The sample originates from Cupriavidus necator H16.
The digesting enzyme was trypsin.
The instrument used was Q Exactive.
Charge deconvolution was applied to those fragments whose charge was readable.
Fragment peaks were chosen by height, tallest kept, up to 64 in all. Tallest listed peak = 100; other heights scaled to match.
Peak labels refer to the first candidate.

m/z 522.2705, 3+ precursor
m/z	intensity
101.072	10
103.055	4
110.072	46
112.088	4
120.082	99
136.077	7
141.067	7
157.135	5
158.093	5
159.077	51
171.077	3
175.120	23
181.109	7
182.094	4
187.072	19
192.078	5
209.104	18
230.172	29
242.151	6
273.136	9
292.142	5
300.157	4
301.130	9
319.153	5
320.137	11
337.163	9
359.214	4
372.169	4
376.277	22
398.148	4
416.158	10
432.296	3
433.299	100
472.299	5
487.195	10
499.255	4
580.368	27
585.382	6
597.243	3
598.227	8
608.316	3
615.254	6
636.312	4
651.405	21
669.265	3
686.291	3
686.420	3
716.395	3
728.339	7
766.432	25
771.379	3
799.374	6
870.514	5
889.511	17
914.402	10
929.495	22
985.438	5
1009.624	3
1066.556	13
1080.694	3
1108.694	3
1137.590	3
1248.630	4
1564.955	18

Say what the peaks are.
y1 +K(tmt) = 376.277, y2 +G = 433.299, y3 +F = 580.368, y4 +A = 651.405, y5 +D = 766.432, y6 +Y = 929.495, y7 +H = 1066.556, y8 +A = 1137.590, b2 +DA = 187.072, b3 +I = 300.157, b5 +QA = 499.255, b6 +H = 636.312, b7 +Y = 799.374, b8 +D = 914.402, b9 +A = 985.438, y9-NH3 = 1248.630, a2 = 159.077, a6 = 608.316, a7 = 771.379, internal AH-CO = 181.109, internal AH = 209.104, internal IQ = 242.151, internal HY-CO = 273.136, internal HY = 301.130, internal QAH = 337.163, internal AHY = 372.169, internal HYD = 416.158, internal AHYD = 487.195, imm. Q = 101.072, imm. H = 110.072, imm. F = 120.082, imm. Y = 136.077, intact tag = 230.172

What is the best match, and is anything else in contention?
DAIQAHYDAFGK(tmt)
Probability correct: 0.99

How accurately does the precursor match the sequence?
theoretical_mz=522.2701; error=+0.8 ppm.

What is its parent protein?
DUF2059 domain-containing protein (H16_A0790, Q0KDI4), residues 114 to 125.